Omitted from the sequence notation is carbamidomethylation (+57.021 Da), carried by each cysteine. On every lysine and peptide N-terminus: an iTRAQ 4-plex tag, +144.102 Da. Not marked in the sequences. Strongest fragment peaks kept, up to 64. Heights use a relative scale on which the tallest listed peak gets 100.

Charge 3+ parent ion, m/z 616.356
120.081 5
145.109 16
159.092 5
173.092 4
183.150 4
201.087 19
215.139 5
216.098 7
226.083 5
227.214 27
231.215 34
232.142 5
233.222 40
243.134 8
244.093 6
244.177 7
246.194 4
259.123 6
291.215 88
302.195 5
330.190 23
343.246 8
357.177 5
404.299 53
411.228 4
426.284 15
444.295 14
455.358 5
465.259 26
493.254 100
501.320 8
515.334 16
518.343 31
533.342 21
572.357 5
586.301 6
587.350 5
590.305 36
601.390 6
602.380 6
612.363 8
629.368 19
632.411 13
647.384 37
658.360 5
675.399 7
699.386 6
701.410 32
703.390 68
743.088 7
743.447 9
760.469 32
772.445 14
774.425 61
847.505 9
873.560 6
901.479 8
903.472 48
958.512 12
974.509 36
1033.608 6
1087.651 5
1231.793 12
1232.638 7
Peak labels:
* 291.215 = y1 +K
* 404.299 = y2 +I
* 518.343 = y3 +N
* 647.384 = y4 +E
* 760.469 = y5 +L
* 873.560 = y6 +L
* 330.190 = b2 +GQ
* 493.254 = b3 +Y
* 590.305 = b4 +P
* 703.390 = b5 +I
* 774.425 = b6 +A
* 903.472 = b7 +E
* 974.509 = b8 +A
* 501.320 = y3-17
* 743.447 = y5-17
* 302.195 = a2
* 465.259 = a3
* 675.399 = a5
* 173.092 = int AE-28
* 201.087 = int AE
* 215.139 = int LE-28
* 216.098 = int EN-28
* 226.083 = int EN-18
* 243.134 = int LE
* 244.093 = int EN
* 357.177 = int LEN
* 145.109 = tag ion
Putative peptide: GQYPIAEALLENIK
Reliability: very strong
Modifications: only the fixed ones | Calculated monoisotopic mass: 1846.0444 Da | Explained intensity: 64% | Backbone bonds with an ion: 12 of 13 | Neutral mass: 1846.046 Da

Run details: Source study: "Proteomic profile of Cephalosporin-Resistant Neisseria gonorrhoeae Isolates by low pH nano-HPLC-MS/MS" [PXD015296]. The sample under study is from Neisseria gonorrhoeae. The sample: material: cells; medium: GC agar; time: 20 h growth; extract: whole-cell lysate, tryptic peptides; itraq channels: reference strain ATCC 49226 (114) and three cephalosporin-resistant clinical isolates (115, 116, 117). Proteolytic enzyme: trypsin. Tandem mass spectra were obtained on Q Exactive.